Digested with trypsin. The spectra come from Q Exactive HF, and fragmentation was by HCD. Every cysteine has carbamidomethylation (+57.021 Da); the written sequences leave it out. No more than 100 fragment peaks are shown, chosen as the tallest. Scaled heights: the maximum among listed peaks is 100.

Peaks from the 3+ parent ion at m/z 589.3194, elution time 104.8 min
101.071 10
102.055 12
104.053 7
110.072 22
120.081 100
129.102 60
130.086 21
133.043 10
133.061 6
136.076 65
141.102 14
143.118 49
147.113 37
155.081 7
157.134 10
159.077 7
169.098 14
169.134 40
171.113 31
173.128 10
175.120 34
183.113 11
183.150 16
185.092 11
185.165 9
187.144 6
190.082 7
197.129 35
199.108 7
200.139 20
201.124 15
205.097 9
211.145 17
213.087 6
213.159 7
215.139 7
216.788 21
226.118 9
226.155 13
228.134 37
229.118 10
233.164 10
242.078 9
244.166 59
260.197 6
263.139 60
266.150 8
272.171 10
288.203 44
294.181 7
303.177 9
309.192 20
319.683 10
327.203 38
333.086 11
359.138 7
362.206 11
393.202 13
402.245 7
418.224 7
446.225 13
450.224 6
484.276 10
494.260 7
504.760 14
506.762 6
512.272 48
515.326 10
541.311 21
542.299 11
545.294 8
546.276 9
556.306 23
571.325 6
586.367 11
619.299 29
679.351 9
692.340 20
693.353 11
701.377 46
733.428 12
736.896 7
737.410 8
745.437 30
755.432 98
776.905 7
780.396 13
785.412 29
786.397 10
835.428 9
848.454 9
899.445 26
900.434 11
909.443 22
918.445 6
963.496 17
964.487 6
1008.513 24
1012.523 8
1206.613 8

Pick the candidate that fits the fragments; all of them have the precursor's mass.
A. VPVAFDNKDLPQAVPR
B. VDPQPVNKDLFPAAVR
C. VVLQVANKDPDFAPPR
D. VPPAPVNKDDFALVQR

It's D: VPPAPVNKDDFALVQR. b and y ion matches: 4 for A, 1 for B, 3 for C and 13 for D.

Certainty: 0.90
Annotation:
ion	m/z
y1	175.120
y2	303.177
y3	402.245
y4	515.326
y5	586.367
y6	733.428
y7	848.454
y8	963.496
y12(2+)	701.377
y13(2+)	736.896
y14(2+)	785.412
b2	197.129
b3	294.181
y14-NH3(2+)	776.905
a2	169.134
internal-PPA	266.150
imm. Q	101.071
imm. F	120.081